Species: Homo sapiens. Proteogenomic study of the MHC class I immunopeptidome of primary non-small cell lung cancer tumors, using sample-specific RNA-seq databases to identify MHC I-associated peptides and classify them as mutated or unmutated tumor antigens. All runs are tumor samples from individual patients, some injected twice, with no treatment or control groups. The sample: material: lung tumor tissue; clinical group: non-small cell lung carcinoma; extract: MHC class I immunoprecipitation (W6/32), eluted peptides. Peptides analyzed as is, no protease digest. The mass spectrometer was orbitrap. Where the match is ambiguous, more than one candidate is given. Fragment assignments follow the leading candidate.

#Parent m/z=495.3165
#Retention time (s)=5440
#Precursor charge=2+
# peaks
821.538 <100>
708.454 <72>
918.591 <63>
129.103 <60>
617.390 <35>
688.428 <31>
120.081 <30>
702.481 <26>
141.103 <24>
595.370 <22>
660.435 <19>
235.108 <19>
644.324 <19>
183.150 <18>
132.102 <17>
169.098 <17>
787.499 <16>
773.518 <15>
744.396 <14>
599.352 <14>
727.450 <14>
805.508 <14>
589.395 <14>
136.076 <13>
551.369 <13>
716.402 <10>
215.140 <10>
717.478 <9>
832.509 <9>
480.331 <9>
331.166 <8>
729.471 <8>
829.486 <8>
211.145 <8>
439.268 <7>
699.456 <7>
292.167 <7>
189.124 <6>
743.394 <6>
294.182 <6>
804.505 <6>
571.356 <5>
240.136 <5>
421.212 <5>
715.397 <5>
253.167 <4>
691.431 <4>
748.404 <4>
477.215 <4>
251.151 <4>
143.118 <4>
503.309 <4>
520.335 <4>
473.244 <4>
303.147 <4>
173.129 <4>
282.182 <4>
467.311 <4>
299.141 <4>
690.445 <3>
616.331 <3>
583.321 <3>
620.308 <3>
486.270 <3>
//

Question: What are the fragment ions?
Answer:
132.102 → y1 +L
189.124 → y2 +G
439.268 → y4 +HL
595.370 → y5 +R
708.454 → y6 +L
821.538 → y7 +L
918.591 → y8 +P
169.098 → b2 +AP
282.182 → b3 +L
551.369 → b5 +LR
688.428 → b6 +H
691.431 → y6-17
804.505 → y7-17
141.103 → a2
660.435 → a6
183.150 → int(PL-28)
211.145 → int(PL)
251.151 → int(HL)
480.331 → int(PLLR)
520.335 → int(LLRH)
617.390 → int(PLLRH)

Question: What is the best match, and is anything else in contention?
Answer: APLLRHLGL - 99%